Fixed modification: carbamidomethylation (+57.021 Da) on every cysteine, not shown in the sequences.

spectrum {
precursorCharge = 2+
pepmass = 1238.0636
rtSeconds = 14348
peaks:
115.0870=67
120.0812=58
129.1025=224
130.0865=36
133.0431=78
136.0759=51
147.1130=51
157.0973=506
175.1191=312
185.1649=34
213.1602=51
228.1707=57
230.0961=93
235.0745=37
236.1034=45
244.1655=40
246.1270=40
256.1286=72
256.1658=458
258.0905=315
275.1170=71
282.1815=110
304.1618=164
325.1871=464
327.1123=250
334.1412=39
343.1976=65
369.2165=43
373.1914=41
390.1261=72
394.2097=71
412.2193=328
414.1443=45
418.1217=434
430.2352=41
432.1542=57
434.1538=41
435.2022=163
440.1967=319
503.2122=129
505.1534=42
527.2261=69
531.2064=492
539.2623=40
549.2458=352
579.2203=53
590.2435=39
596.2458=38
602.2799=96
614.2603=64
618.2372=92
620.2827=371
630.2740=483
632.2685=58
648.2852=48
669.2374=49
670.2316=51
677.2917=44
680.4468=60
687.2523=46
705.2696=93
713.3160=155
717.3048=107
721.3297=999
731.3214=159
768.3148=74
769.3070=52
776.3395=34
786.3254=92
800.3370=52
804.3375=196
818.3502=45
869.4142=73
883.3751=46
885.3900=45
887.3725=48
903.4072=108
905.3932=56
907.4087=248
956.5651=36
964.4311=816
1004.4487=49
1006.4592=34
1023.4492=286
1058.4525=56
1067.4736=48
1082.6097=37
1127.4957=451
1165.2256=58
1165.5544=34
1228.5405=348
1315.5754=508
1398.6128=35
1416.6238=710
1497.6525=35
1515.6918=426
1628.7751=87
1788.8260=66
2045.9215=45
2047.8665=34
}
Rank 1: [Carbamyl]-LVSSPCCIVTSTYGWTANMER (0.99)
Mods: carbamylation on the N-terminus | Calculated mass: 2474.1029 Da | Error: +4.0 ppm | Matched intensity: 72% | Cleavages seen: 18 of 20 | From protein: Heat shock protein HSP 90-beta (HSP90AB1, P08238) | Position in protein: 584-604 | Observed mass: 2474.113 Da | Order taken from the database: P5-C7
Fragment matches: 175.1191 y1+ +R, 304.1618 y2+ +E, 435.2022 y3+ +M, 549.2458 y4+ +N, 620.2827 y5+ +A, 721.3297 y6+ +T, 907.4087 y7+ +W, 964.4311 y8+ +G, 1127.4957 y9+ +Y, 1228.5405 y10+ +T, 1315.5754 y11+ +S, 1416.6238 y12+ +T, 1515.6918 y13+ +V, 1628.7751 y14+ +I, 1023.4492 y17++ +PCC, 157.0973 b1+ +[Carbamyl]-L, 256.1658 b2+ +V, 343.1976 b3+ +S, 1398.6128 y12-H2O+, 1058.4525 y18-NH3++, 325.1871 b3-H2O+, 412.2193 b4-H2O+, 129.1025 a1+, 228.1707 a2+, 185.1649 int. IV-CO, 213.1602 int. IV, 230.0961 int. PC-CO, 258.0905 int. PC, 373.1914 int. CIV, 418.1217 int. PCC, 432.1542 int. SSPC, 434.1538 int. CCI, 505.1534 int. SPCC, 531.2064 int. PCCI, 630.2740 int. PCCIV, 731.3214 int. PCCIVT, 133.0431 C(cam) immonium, 136.0759 Y immonium

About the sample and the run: The biological source of the sample is Homo sapiens. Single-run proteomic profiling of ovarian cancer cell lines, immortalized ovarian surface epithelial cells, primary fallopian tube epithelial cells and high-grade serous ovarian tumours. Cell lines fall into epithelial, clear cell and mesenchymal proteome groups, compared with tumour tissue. Sample conditions: material: cell line; strain: SNU119. Peptides were generated by digestion with trypsin. Which fragmentation method? HCD.